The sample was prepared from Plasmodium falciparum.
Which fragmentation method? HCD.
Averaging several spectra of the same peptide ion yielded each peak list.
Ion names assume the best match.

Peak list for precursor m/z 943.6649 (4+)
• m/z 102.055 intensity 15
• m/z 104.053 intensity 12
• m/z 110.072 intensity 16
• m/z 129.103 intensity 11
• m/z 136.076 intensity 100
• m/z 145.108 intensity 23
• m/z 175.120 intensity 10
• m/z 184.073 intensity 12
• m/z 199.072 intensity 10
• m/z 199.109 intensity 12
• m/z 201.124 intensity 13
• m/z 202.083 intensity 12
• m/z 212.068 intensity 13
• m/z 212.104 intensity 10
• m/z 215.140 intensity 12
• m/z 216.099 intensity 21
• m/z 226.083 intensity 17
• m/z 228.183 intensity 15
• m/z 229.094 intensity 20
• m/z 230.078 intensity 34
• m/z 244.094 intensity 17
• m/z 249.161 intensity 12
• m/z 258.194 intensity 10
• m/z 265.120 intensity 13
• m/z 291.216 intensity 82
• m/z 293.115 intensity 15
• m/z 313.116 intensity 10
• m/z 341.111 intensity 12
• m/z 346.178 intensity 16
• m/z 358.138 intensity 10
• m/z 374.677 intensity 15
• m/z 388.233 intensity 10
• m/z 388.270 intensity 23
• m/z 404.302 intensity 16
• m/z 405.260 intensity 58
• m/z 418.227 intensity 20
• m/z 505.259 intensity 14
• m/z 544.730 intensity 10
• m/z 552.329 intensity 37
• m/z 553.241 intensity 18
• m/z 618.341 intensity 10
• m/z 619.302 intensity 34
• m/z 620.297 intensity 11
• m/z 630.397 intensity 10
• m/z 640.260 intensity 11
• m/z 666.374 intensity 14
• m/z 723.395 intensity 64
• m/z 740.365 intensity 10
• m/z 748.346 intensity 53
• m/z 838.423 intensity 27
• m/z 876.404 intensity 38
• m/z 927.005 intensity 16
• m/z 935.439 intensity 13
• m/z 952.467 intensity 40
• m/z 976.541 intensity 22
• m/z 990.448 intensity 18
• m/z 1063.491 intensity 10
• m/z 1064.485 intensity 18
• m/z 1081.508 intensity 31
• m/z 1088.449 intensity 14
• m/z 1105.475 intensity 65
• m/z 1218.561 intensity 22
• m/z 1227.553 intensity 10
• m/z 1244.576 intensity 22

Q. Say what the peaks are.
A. [(291.216, "y1"), (405.260, "y2"), (552.329, "y3"), (666.374, "y4"), (723.395, "y5"), (838.423, "y6"), (952.467, "y7"), (1081.508, "y8"), (1244.576, "y9"), (258.194, "b1"), (418.227, "b2"), (505.259, "b3"), (619.302, "b4"), (748.346, "b5"), (876.404, "b6"), (990.448, "b7"), (1105.475, "b8"), (1218.561, "b9"), (388.233, "y2-NH3"), (935.439, "y7-NH3"), (1063.491, "y8-H2O"), (1064.485, "y8-NH3"), (1227.553, "y9-NH3"), (1088.449, "b8-NH3"), (184.073, "int. SN-H2O"), (202.083, "int. SN"), (215.140, "int. IT"), (216.099, "int. TN"), (226.083, "int. NE-H2O"), (229.094, "int. NN"), (230.078, "int. ND"), (244.094, "int. NE"), (265.120, "int. TY"), (293.115, "int. YE"), (358.138, "int. QND"), (102.055, "E immonium"), (104.053, "M immonium"), (136.076, "Y immonium"), (145.108, "cleaved tag"), (620.297, "b4 M+1")]

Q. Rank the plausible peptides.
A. (+144.10)-IC(+57.02)SNEQNDITNNNTYDNMELYENDGNFNK(+144.10)
Confidence in the match: high